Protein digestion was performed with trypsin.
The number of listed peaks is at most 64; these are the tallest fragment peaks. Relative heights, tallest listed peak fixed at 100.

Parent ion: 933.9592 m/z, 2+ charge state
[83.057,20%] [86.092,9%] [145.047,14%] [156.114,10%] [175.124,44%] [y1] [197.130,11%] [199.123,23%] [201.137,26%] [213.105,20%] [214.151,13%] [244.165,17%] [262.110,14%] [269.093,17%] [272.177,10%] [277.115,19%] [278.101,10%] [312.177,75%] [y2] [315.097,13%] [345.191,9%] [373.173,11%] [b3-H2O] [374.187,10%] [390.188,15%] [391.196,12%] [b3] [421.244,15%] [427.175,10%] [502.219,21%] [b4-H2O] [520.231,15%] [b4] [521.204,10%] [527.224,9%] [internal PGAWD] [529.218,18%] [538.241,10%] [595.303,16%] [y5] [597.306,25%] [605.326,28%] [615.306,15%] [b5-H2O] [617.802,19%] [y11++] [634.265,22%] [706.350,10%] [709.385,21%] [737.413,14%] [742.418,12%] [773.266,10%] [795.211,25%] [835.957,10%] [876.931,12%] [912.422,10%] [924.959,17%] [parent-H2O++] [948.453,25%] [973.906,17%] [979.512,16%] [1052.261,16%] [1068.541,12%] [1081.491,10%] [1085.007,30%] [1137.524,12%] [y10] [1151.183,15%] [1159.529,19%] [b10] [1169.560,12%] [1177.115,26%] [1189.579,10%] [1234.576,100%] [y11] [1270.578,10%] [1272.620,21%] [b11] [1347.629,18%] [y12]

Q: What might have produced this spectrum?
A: DKFEIPGAWDLPADHR [confident, 99%]

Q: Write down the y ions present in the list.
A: y1, y2, y5, y10, y11 and y12.